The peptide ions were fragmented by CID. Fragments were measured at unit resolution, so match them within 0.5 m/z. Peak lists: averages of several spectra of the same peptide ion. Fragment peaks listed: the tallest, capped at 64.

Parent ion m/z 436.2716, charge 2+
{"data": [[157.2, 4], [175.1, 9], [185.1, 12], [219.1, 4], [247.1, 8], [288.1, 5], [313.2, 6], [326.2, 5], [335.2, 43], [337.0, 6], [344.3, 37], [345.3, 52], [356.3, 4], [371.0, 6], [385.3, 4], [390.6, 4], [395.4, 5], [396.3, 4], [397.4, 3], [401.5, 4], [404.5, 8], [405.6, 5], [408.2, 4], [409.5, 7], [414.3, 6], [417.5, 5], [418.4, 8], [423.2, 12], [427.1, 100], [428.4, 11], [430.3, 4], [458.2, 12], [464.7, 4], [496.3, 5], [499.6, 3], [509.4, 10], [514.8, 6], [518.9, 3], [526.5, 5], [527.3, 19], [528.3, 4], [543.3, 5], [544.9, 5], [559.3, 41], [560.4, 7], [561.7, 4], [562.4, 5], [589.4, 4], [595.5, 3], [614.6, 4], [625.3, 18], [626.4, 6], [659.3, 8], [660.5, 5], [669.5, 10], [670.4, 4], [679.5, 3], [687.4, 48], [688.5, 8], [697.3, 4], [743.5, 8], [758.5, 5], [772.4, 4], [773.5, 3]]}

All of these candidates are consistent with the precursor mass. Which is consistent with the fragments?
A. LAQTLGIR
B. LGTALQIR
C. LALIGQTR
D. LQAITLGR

LAQTLGIR, candidate A.

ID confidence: 99%
Ion assignments:
  175.1 y1
  288.1 y2
  345.3 y3
  458.2 y4
  559.3 y5
  687.4 y6
  344.3 y6²⁺
  758.5 y7
  185.1 b2
  313.2 b3
  414.3 b4
  527.3 b5
  335.2 y6-H2O²⁺
  509.4 b5-H2O
  669.5 a7 or y6-H2O
  427.1 prec-H2O²⁺
  528.3 b5 M+1
  560.4 y5 M+1
  688.5 y6 M+1